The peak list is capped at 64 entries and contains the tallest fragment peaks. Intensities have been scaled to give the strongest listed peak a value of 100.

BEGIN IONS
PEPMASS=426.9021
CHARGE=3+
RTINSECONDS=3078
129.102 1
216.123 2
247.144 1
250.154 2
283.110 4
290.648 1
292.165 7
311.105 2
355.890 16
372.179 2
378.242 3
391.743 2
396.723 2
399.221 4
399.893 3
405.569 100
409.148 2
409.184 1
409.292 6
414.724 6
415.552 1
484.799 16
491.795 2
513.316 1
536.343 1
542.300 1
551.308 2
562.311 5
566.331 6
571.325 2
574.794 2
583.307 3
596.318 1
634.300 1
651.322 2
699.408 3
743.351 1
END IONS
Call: M(ox)YIRYLYKL [confident, 99%]
Modified residues: oxidation on M1
Precursor error: +0.2 ppm
Bond coverage: 4 of 8
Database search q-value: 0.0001
Observed mass: 1277.684 Da
Order not shown by the fragments: I3-R4, L6-L9
Fragment matches: 283.110 a2, 290.648 b4++, 311.105 b2, 372.179 b5++, 405.569 precursor-CH4SO+++, 484.799 y7++, 536.343 y4, 566.331 y8++, 699.408 y5, 743.351 b5

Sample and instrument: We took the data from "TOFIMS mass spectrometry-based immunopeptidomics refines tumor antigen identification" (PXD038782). The biological material was derived from Homo sapiens. The study implements ion mobility timsTOF mass spectrometry for immunopeptidomics of HLA-presented peptides and compares it with orbitrap-based immunopeptidomics on benign and malignant primary samples of solid tissue and hematological origin. Benign tissue immunopeptidomes were used to build reference databases and to identify tumor antigens. Recorded for this sample: extract: HLA ligand immunoaffinity purification; method: Orbitrap Fusion Lumos DDA. The peptides were not produced by a protease digestion step. Precursors were fragmented using CID.